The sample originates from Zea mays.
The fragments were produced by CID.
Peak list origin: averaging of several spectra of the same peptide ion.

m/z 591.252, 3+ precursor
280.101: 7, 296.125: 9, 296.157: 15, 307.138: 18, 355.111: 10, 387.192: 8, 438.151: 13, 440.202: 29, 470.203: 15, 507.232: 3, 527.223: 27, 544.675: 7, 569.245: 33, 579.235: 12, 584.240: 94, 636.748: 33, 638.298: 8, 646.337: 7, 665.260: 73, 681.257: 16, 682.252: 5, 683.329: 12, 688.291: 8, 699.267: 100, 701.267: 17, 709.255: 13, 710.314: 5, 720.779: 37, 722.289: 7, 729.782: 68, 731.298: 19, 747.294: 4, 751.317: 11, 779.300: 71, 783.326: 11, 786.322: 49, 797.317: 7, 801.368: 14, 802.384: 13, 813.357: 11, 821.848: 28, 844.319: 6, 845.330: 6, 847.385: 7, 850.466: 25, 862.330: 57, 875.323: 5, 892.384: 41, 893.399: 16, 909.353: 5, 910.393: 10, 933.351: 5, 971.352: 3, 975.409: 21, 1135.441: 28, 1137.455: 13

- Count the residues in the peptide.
  15 amino acid residues.

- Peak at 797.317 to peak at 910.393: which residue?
  That is a gap of 113.076, so it matches leucine or isoleucine (L/I) (residue mass 113.084).

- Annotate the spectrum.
  296.157: b3-18, 307.138: y2, 355.111: int(GHC[Carbamidomethyl]), 470.203: y3, 527.223: y4, 584.240: y5, 636.748: y10(2+), 665.260: y11(2+), 681.257: y6-18, 682.252: y6-18 isotope, 699.267: y6, 720.779: y12-18(2+), 729.782: y12(2+), 779.300: b7-18, 786.322: y13(2+), 797.317: b7, 821.848: y14(2+), 844.319: y7-18, 845.330: y7-18 isotope, 862.330: y7, 892.384: b8-18, 893.399: b8-18 isotope, 910.393: b8, 975.409: y8, 1135.441: y9

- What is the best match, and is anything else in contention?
  #1 Q[Deamidated]ALEGHC[Carbamidomethyl]IYDGGYC[Carbamidomethyl]K [very strong]